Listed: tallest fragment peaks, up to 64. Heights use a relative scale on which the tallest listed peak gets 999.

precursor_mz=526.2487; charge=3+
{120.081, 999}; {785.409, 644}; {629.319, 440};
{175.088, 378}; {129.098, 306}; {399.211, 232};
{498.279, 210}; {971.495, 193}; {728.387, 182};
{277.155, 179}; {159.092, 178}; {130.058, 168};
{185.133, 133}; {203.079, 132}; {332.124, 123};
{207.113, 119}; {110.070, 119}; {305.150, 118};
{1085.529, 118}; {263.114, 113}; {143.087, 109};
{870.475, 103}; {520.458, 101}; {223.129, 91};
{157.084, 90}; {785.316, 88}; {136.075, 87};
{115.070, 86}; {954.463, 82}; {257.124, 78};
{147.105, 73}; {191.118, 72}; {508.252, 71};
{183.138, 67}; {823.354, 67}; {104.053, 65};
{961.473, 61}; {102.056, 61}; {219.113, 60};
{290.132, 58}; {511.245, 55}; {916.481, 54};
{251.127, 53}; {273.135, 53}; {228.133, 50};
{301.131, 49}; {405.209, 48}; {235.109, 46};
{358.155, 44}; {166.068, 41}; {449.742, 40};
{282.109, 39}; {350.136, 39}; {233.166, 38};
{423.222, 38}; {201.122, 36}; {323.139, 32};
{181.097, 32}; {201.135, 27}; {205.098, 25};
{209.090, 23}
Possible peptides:
1. DSFAANWGVMVSHR | almost certain
Elemental formula: C69H101N21O20S | Calculated mass: 1575.7252 Da | Precursor mass error: -0.6 ppm | Matched intensity: 55% | Bond coverage: 8 of 13 | Neutral mass: 1575.724 Da | Cleavage: one end was not made by the enzyme | Order not fixed by the main ion series: D1-F3, S12-R14
Assigned peaks: immonium M (104.05) | immonium H (110.07) | immonium F (120.08) | immonium W (159.09) | internal-FA-CO (191.12) | internal-SF-CO (207.11) | internal-FA (219.11) | internal-SF (235.11) | internal-AAN (257.12) | internal-NW-CO (273.14) | internal-NW (301.13) | b3-H2O (332.12) | b3 (350.14) | y3 (399.21) | y4 (498.28) | y5 (629.32) | y6 (728.39) | y7 (785.41) | y8-NH3 (954.46) | y8 (971.50) | y9 (1085.53)

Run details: Proteins were digested with trypsin.